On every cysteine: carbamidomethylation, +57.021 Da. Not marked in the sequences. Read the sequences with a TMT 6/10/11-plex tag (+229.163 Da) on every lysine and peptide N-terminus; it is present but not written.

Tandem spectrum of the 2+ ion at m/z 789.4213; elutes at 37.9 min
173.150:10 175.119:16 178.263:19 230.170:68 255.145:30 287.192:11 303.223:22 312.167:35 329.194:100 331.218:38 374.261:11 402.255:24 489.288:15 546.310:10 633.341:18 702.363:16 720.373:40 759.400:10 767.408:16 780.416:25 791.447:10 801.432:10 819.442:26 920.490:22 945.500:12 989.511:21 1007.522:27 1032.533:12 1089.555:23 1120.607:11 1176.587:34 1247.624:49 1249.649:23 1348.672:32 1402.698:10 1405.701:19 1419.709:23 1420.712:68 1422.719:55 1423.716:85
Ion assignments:
175.119	y1
230.170	intact tag
255.145	y2-NH3
303.223	a1
312.167	y3-NH3
329.194	y3
331.218	b1
374.261	a2
402.255	b2
489.288	b3
546.310	b4
633.341	b5
702.363	b6-H2O
720.373	b6
759.400	y7
780.416	prec-H2O²⁺
791.447	a7
801.432	b7-H2O
819.442	b7
920.490	b8
945.500	y9
989.511	b9-H2O
1007.522	b9
1032.533	y10
1089.555	y11
1120.607	b10
1176.587	y12
1247.624	y13
1249.649	b11
Top candidate: TASGSSVTSLEGPR
P(correct): 99%
Not ruled out: -
Modified residues: only the fixed ones
Formula: C62[13C]4H113N18[15N]O25
Theoretical neutral mass: 1576.8260 Da
Matched intensity: 68%
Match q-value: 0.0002
Protein: Protein NDRG1 isoform X2 (Ndrg1, A0A8C2LCH3)
Position in protein: 328-341
Order not fixed by the main ion series: G12-P13

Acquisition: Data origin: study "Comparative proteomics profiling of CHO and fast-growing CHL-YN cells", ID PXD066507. Sample origin: Cricetulus griseus. The sample: tmt channels: CHO-K1-IgG cells, CHL-YN-IgG cells, lung tissue (triplicates); fraction: 12. The protease here was trypsin. Mass spectrometer Orbitrap Fusion Lumos, fragmentation HCD.